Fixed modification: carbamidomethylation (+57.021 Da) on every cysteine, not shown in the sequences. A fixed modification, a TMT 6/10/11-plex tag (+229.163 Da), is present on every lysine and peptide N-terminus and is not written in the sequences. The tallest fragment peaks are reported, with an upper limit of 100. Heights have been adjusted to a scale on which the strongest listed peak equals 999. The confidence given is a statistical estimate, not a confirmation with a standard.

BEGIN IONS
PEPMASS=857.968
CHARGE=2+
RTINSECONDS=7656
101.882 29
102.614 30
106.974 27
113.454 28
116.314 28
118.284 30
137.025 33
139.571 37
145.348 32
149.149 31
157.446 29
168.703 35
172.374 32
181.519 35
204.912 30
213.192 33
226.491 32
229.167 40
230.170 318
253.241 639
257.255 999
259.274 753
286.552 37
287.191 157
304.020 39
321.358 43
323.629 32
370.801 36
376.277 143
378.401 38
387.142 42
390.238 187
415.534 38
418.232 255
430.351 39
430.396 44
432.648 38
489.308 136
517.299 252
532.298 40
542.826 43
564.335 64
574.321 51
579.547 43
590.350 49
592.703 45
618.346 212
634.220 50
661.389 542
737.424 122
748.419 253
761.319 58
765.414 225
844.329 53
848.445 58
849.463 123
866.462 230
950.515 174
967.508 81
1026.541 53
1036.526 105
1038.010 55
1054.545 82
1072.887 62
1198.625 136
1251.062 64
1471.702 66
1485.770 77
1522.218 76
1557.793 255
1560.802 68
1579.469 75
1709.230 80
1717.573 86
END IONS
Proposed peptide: GMVTFTTSPGMK 99%
Modifications: only the fixed ones
Cleavages seen: 10 of 11
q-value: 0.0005
Protein match: Uncharacterized protein (MGAL_10B032120, A0A8B6CYA5)
Protein's organism: Mytilus galloprovincialis
Order taken from the database: G10-M11
Marked peaks: y4 661.389, tag ion 230.170, b2 418.232, y5 748.419, b3 517.299, b6 866.462, b5 765.414, b4 618.346, a2 390.238, y7 950.515, b1 287.191, y1 376.277, a3 489.308, y9 1198.625, y6 849.463, a5 737.424, b8-H2O 1036.526, b8 1054.545, b7 967.508, y3 564.335, b6-H2O 848.445, a8 1026.541, a4 590.350

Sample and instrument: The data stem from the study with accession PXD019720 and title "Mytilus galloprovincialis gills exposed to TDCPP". The specimen is from Mytilus galloprovincialis. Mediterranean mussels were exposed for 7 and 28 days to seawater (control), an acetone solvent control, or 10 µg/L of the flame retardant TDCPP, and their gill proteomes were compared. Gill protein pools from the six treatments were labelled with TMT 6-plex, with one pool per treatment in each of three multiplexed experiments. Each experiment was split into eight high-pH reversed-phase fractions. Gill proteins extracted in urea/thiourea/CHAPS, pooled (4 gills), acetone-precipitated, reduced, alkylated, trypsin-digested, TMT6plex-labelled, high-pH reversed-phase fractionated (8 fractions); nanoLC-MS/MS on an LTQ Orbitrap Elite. Recorded for this sample: run type: fraction series; material: gills; mixed conditions: control, solvent control (acetone) and TDCPP 10 µg/L at 7 and 28 days; extract: high pH reversed-phase peptide fraction; fraction: fraction 8. For digestion, trypsin was used. MS/MS acquired on LTQ Orbitrap Elite.